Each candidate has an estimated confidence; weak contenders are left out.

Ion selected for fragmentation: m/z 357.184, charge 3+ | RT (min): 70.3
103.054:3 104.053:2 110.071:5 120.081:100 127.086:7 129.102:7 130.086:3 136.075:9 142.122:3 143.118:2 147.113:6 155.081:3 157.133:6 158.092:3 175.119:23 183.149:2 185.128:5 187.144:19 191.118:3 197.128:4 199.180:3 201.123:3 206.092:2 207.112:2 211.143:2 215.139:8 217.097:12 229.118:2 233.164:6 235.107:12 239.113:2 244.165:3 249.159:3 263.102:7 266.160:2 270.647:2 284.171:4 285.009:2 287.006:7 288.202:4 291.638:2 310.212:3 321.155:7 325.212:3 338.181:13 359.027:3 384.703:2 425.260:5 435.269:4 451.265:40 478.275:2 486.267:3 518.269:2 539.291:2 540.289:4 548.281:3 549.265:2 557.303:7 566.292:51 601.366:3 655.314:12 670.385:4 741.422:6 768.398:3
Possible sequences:
1. GPFIDDHLR | 0.99
Mods: none
Formula: C48H72N14O14
Monoisotopic mass: 1068.5352 Da
Cleavages seen: 7 of 8
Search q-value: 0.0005
Neutral mass: 1068.530 Da
Order not fixed by the main ion series: G1-P2
Annotation: {"y1 +R": 175.119, "y2 +L": 288.202, "y3 +H": 425.260, "y4 +D": 540.289, "y4++": 270.647, "y5 +D": 655.314, "y6 +I": 768.398, "y6++": 384.703, "b2 +GP": 155.081, "y1-NH3": 158.092, "a2": 127.086, "imm H": 110.071, "imm F": 120.081}

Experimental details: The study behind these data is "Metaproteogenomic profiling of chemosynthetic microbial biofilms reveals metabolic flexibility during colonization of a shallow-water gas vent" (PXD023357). Sample conditions: organism: microbial mat metagenome (Epsilon- and Gammaproteobacteria); material: filamentous microbial biofilm; setting: shallow-water marine gas vent, about 3 m depth; extract: total protein, Laemmli buffer and urea, in-gel trypsin digest; method: label-free nanoLC-MS/MS, C18, Q Exactive HF, data-dependent acquisition. The proteins were cleaved with trypsin.